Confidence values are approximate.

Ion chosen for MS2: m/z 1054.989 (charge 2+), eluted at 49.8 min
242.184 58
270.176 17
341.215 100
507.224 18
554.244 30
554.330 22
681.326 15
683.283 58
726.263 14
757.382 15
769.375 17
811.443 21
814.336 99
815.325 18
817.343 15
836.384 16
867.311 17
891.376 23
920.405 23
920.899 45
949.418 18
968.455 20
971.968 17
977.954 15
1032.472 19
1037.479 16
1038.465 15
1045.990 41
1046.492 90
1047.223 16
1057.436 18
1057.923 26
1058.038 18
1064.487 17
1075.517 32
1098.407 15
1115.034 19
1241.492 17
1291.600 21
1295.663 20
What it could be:
- [+57.0215]-VLAVNQENEQLMEDYEK (0.40)
Assignments:
b3	341.215
y6	814.336
precursor-NH3²⁺	1046.492
y5	683.283
a2	242.184
y15²⁺ 13C	920.899
precursor-H2O²⁺	1045.990
y4	554.244
y15²⁺	920.405
b5	554.330
b7	811.443
b11	1295.663
y16-NH3²⁺	968.455
b2	270.176
b9-NH3	1037.479
y8-NH3	1038.465

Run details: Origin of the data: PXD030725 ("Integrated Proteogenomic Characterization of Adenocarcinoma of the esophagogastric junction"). Sample species: Homo sapiens. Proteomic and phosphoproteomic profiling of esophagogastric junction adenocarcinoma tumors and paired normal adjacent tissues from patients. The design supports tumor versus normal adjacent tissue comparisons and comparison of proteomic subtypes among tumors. Sample conditions: material: esophagogastric junction tissue. enzyme=trypsin. MS/MS acquired on autoflex.